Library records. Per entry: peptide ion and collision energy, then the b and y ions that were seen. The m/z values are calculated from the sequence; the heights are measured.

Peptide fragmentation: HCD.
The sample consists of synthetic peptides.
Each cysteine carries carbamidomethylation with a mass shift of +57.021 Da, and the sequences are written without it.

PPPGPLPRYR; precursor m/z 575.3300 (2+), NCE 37
(175.119,7%) y1,(195.113,7%) b2,
(338.182,2%) y2,(349.187,1%) b4,
(401.240,3%) y6++,(429.751,8%) y7++,
(478.277,63%) y8++,(526.804,100%) y9++,
(591.336,3%) y4,(801.473,4%) y6,
(858.494,6%) y7,(955.547,31%) y8,
(1052.600,4%) y9

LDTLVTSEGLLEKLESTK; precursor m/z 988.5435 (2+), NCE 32
(147.113,5%) y1,(229.118,21%) b2,
(248.160,4%) y2,(330.166,76%) b3,
(335.193,14%) y3,(443.250,25%) b4,
(464.235,4%) y4,(542.318,8%) b5,
(577.319,11%) y5,(667.364,5%) y12++,
(705.414,23%) y6,(717.888,16%) y13++,
(767.422,15%) y14++,(834.457,23%) y7,
(874.488,15%) y16++,(947.541,23%) y8,
(1060.625,5%) y9,(1117.646,45%) y10,
(1246.689,20%) y11,(1333.721,48%) y12,
(1434.769,100%) y13,(1533.837,30%) y14

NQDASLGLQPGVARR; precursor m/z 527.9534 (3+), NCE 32
(175.119,6%) y1,(243.109,12%) b2,
(328.204,10%) y6++,(358.136,5%) b3,
(392.233,4%) y7++,(429.173,1%) b4,
(448.775,5%) y8++,(477.286,57%) y9++,
(533.828,34%) y10++,(577.344,52%) y11++,
(612.862,69%) y12++,(655.400,10%) y6,
(670.376,100%) y13++,(734.405,4%) y14++

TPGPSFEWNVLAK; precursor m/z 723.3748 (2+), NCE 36
(147.113,63%) y1,(199.108,39%) b2,
(218.150,100%) y2,(256.129,20%) b3,
(331.234,64%) y3,(353.182,2%) b4,
(430.237,2%) y7++,(430.302,16%) y4,
(440.214,7%) b5,(544.345,34%) y5,
(587.282,10%) b6,(595.814,35%) y10++,
(624.325,9%) y11++,(672.851,30%) y12++,
(716.325,39%) b7,(730.425,49%) y6,
(859.467,48%) y7,(902.404,17%) b8,
(1006.536,48%) y8,(1016.447,45%) b9,
(1093.568,49%) y9,(1115.516,20%) b10,
(1190.620,23%) y10,(1247.642,41%) y11

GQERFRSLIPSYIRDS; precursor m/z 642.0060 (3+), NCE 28
(106.050,4%) y1,(186.087,5%) b2,
(221.077,6%) y2,(377.178,1%) y3,
(387.704,23%) b6++,(419.209,51%) y7++,
(431.220,8%) b7++,(471.231,3%) b4,
(475.751,3%) y8++,(487.762,10%) b8++,
(490.262,3%) y4,(544.304,35%) b9++,
(575.809,3%) y10++,(592.830,3%) b10++,
(636.346,100%) b11++,(653.325,6%) y5,
(717.878,25%) b12++,(727.394,9%) y12++,
(740.357,10%) y6,(774.420,14%) b13++,
(837.410,65%) y7,(861.433,8%) b7,
(1063.578,4%) y9,(1150.610,5%) y10

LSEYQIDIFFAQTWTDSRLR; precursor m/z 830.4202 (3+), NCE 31
(175.119,10%) y1,(201.123,15%) b2,
(330.166,15%) b3,(493.229,7%) b4,
(531.336,25%) y4,(617.320,7%) y10++,
(621.288,3%) b5,(690.855,11%) y11++,
(764.389,31%) y12++,(820.931,57%) y13++,
(878.444,100%) y14++,(933.490,4%) y7,
(934.986,99%) y15++,(999.016,66%) y16++,
(1034.538,4%) y8,(1080.547,53%) y17++,
(1145.069,32%) y18++,(1162.596,7%) y9,
(1188.585,34%) y19++

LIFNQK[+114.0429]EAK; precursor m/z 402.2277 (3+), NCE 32
(147.113,72%) y1,(218.150,100%) y2,
(227.175,65%) b2,(295.169,1%) y4++,
(347.193,50%) y3,(359.198,7%) y5++,
(374.244,5%) b3,(416.220,9%) y6++,
(488.287,3%) b4,(489.754,17%) y7++,
(589.330,83%) y4,(616.345,2%) b5,
(717.389,51%) y5,(831.432,83%) y6,
(978.500,23%) y7

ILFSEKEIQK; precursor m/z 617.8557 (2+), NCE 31
(147.113,14%) y1,(227.175,51%) b2,
(275.171,7%) y2,(374.244,6%) b3,
(388.255,6%) y3,(431.237,12%) y7++,
(504.772,75%) y8++,(517.298,8%) y4,
(561.314,52%) y9++,(645.393,14%) y5,
(718.413,1%) b6,(774.436,11%) y6,
(847.456,12%) b7,(861.468,51%) y7,
(960.540,9%) b8,(1008.536,100%) y8,
(1088.599,4%) b9,(1121.620,12%) y9

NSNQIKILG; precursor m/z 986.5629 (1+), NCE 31
(202.082,14%) b2,(316.125,8%) b3,
(430.302,27%) y4,(444.184,100%) b4,
(543.386,8%) y5,(557.268,63%) b5,
(685.363,10%) b6,(798.447,76%) b7,
(911.531,33%) b8

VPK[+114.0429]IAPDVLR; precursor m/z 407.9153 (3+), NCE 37
(175.119,52%) y1,(197.128,11%) b2,
(288.203,38%) y2,(300.179,29%) y5++,
(312.197,6%) b5++,(387.271,85%) y3,
(439.266,44%) b3,(502.298,100%) y4,
(524.313,24%) b9++,(552.350,13%) b4,
(561.835,3%) y9++,(599.351,87%) y5,
(623.388,12%) b5,(670.388,23%) y6,
(783.472,19%) y7

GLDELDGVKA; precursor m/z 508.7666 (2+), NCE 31
(171.113,32%) b2,(218.150,43%) y2,
(286.140,21%) b3,(317.218,3%) y3,
(374.240,24%) y4,(415.182,7%) b4,
(489.267,26%) y5,(602.351,28%) y6,
(731.393,24%) y7,(846.420,100%) y8